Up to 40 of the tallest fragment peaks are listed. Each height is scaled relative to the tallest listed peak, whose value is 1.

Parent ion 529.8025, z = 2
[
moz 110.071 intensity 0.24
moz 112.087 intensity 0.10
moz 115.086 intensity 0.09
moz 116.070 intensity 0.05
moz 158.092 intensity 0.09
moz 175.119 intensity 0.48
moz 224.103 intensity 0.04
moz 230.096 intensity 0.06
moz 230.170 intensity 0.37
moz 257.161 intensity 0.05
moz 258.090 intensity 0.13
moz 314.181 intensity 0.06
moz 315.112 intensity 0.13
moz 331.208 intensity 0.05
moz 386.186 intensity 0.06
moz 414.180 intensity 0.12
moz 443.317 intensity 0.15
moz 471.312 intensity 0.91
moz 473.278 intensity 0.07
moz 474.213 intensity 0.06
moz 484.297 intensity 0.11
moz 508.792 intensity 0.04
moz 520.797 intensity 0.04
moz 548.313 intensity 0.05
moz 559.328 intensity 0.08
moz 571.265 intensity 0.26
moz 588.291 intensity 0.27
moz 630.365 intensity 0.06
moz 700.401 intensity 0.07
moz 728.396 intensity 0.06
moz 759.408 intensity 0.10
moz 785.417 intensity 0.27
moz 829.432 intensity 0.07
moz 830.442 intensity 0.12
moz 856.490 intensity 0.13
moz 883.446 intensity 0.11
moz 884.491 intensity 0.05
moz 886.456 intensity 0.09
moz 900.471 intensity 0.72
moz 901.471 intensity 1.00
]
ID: (+42.01)-AK(+229.16)PC(+57.02)GVR 0.99
Calculated monoisotopic mass: 1057.5905 Da
Precursor mass error: -0.1 ppm
Bond coverage: 5 of 6
Protein: Proteasome activator complex subunit 2 (Psme2, P97372)
Organism: Mus musculus
Measured neutral mass: 1057.590 Da
Residues the ladder does not order: P3-C4
Peak annotations:
b2: 471.312
y1: 175.119
intact tag: 230.170
y5: 588.291
b5: 785.417
y5-NH3: 571.265
a2: 443.317
internal PC(+57.02)G: 315.112
internal PC(+57.02): 258.090
a6: 856.490
internal PC(+57.02)GV: 414.180
imm(R-NH3): 112.087
y1-NH3: 158.092
y6++: 473.278
a4: 700.401
b4: 728.396
internal PC(+57.02)-CO: 230.096
y3-NH3: 314.181
y4-NH3: 474.213
y2-NH3: 257.161
b6: 884.491
y3: 331.208
prec-H2O++: 520.797

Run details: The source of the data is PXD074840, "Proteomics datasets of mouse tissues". The sample material stems from Mus musculus. Sample conditions: strain: C57BL/6N; sex: male and female mixed in TMT set. Peptides were generated by digestion with trypsin. Instrument = Orbitrap Exploris 240; fragmentation = HCD.